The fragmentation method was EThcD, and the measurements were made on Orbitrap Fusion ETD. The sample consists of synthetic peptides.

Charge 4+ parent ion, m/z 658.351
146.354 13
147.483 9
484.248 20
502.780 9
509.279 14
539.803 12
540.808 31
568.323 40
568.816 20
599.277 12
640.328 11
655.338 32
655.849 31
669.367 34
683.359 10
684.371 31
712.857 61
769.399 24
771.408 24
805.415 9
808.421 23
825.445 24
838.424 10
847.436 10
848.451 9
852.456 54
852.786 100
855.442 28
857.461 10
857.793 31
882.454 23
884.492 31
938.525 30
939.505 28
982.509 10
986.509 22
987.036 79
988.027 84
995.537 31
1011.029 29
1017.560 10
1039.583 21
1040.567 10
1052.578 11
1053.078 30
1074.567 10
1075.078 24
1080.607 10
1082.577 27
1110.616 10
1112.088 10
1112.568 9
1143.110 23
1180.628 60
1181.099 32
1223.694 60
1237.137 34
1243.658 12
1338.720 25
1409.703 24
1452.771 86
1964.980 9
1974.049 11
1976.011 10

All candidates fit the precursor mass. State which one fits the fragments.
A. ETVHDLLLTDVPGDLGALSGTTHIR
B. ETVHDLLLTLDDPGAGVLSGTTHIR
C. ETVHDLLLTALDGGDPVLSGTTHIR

Option C, ETVHDLLLTALDGGDPVLSGTTHIR. The b, y, c and z ion matches total 22 for A, 23 for B and 29 for C.

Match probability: 0.99
What each peak is:
1452.771 → c14
712.857 → y14++
1180.628 → c23++
1223.694 → c11
1237.137 → c24++
669.367 → z6+H
655.338 → y13++
684.371 → y6
884.492 → y8
540.808 → y10++
938.525 → c8
1011.029 → c20++
855.442 → y17++
1082.577 → y21++
1338.720 → c12
769.399 → y15++
771.408 → y7
1075.078 → z21++ iso1
825.445 → c7
1409.703 → z14+H
808.421 → b7
882.454 → c17++
1143.110 → z22++
1039.583 → c9
484.248 → c4
509.279 → y4-NH3
599.277 → c5
982.509 → c19++
1110.616 → c10
847.436 → z17++
1074.567 → z21++
1080.607 → y10
1112.088 → c22++
502.780 → b9-H2O++